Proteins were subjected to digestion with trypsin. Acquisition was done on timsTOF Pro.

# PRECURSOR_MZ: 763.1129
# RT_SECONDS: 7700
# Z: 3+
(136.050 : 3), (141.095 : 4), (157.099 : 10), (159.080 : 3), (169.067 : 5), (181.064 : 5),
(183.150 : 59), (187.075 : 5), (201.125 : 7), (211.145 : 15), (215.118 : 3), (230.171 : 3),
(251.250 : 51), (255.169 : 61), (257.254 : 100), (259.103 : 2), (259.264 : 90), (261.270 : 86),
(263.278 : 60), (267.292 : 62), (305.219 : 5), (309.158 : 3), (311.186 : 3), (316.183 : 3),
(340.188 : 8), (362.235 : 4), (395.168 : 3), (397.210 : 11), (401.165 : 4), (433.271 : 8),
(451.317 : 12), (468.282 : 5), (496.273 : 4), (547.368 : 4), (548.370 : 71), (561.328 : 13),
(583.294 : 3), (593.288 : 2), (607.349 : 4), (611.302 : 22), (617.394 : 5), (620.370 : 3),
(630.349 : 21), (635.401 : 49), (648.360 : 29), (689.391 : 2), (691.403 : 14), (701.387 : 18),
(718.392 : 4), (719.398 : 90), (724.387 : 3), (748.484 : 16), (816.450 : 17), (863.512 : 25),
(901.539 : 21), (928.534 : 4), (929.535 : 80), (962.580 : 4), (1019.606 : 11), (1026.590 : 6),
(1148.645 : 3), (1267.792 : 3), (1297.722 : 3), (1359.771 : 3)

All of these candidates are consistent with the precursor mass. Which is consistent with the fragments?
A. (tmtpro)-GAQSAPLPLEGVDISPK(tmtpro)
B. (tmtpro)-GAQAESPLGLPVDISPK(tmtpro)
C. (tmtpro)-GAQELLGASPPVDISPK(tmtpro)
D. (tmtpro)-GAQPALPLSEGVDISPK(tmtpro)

A, sequence (tmtpro)-GAQSAPLPLEGVDISPK(tmtpro). Ion types: b and y; matched: 16 for A, 9 for B, 9 for C and 11 for D.

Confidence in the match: 99%
Ion assignments: 719.398 (b5), 929.535 (b7), 548.370 (y2), 635.401 (y3), 648.360 (b4), 863.512 (y5), 611.302 (internal-PLEGVD), 630.349 (b4-H2O), 901.539 (a7), 701.387 (b5-H2O), 816.450 (b6), 748.484 (y4), 691.403 (a5), 561.328 (b3), 451.317 (y1), 1019.606 (y7), 340.188 (internal-PLE), 433.271 (b2), 1026.590 (b8), 617.394 (y3-H2O), 496.273 (internal-PLEGV), 401.165 (internal-EGVD), 362.235 (b1), 962.580 (y6), 620.370 (a4), 1148.645 (y8)